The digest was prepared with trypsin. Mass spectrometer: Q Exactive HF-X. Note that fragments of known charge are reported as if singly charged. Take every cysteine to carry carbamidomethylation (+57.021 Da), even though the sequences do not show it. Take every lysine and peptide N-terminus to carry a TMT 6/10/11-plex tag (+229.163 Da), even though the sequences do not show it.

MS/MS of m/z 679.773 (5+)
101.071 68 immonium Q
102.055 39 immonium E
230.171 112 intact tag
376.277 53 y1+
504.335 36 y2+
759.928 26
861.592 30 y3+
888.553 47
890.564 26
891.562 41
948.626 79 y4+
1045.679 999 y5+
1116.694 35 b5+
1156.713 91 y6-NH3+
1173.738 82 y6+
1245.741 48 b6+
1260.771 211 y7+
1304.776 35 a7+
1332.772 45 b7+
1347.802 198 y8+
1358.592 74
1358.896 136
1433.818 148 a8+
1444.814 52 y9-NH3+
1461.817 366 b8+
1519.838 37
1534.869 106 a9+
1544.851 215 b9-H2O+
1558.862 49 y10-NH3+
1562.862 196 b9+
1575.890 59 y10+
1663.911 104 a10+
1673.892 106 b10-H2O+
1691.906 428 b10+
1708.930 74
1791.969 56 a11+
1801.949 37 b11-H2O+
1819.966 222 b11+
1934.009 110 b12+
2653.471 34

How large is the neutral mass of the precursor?
It is 3393.829 Da, since (m/z − 1.00728) × 5 gives that value.

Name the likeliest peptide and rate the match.
KRPFEESETEQNNSSQPSKQK (99%)

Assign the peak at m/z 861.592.
The peak at m/z 861.592 belongs to y3+, i.e. the last 3 residues (KQK), charge 1+.

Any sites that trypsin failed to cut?
2, located after K1 and K19.

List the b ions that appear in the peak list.
b5, b6, b7, b8, b9, b10, b11 and b12.

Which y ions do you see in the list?
y1, y2, y3, y4, y5, y6, y7, y8 and y10.